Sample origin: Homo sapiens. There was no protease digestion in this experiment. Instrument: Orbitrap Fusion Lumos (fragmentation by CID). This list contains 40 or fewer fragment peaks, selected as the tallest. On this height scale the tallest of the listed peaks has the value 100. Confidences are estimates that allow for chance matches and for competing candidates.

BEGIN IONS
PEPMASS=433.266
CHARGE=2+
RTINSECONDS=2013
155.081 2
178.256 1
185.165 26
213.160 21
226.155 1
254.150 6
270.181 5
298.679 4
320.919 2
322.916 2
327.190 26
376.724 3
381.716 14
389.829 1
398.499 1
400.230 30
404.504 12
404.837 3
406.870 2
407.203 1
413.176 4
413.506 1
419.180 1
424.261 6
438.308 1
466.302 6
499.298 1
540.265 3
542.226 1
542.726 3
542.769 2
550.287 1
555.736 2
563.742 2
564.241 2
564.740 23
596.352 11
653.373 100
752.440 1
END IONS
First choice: LVGPVPAGR
Probability: 0.99
PTMs: none
Calculated mass: 864.5181 Da
Explained intensity: 74%
Stretches of unproven order: P6-R9
What each peak is: 155.081 [int. GP], 185.165 [a2], 213.160 [b2], 254.150 [int. VGP], 270.181 [b3], 298.679 [y6²⁺], 327.190 [y7²⁺], 376.724 [y8²⁺], 400.230 [y4], 424.261 [prec-H2O²⁺], 438.308 [a5], 466.302 [b5], 499.298 [y5], 596.352 [y6], 653.373 [y7], 752.440 [y8]